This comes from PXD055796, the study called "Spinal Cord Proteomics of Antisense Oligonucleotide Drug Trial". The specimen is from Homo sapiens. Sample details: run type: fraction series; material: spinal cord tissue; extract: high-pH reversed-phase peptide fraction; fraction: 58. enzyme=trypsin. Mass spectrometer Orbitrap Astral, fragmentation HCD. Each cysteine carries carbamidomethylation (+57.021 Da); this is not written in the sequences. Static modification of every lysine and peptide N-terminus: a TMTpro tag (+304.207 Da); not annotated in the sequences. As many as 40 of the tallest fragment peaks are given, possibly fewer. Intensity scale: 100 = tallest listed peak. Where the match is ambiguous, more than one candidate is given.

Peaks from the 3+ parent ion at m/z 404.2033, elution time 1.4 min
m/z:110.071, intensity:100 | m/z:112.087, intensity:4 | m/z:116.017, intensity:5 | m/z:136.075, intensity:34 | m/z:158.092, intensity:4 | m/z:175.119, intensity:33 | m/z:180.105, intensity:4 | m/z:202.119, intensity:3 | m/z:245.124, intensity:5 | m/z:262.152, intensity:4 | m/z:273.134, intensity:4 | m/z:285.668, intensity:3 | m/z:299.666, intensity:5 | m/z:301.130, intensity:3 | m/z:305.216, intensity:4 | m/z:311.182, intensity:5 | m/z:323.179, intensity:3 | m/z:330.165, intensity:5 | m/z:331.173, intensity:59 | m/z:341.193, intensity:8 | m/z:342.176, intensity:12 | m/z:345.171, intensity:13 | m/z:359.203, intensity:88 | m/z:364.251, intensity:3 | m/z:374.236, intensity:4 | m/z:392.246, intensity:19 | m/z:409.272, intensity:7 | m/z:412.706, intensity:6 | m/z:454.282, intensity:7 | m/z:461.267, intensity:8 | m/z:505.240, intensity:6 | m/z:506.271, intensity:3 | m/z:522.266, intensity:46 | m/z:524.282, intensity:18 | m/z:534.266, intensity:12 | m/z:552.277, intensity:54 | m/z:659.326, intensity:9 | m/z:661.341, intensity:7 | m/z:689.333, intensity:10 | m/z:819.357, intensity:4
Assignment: SCHYPSR (secure)
PTMs: only the fixed ones | Formula: C45[13C]7H80N14[15N]2O15S | Calculated monoisotopic mass: 1209.5885 Da | From protein: Heat shock protein beta-8 (HSPB8, Q9UJY1) | Location: 9-15 | Neutral mass: 1209.588 Da | Termini: one end was not made by the enzyme | Residues whose order the peaks leave open: none
Fragment assignments:
- 110.071: immonium H
- 112.087: immonium R-NH3
- 136.075: immonium Y
- 158.092: y1-NH3+
- 175.119: y1+
- 180.105: y3++
- 245.124: y2-NH3+
- 262.152: y2+
- 273.134: internal HY-CO
- 301.130: internal HY
- 305.216: cleaved tag
- 330.165: y5++
- 341.193: y3-H2O+
- 342.176: y3-NH3+
- 345.171: b3++
- 359.203: y3+
- 364.251: a1+
- 392.246: b1+
- 505.240: y4-NH3+
- 522.266: y4+
- 524.282: a2+
- 534.266: b2-H2O+
- 552.277: b2+
- 659.326: y5+
- 661.341: a3+
- 689.333: b3+
- 819.357: y6+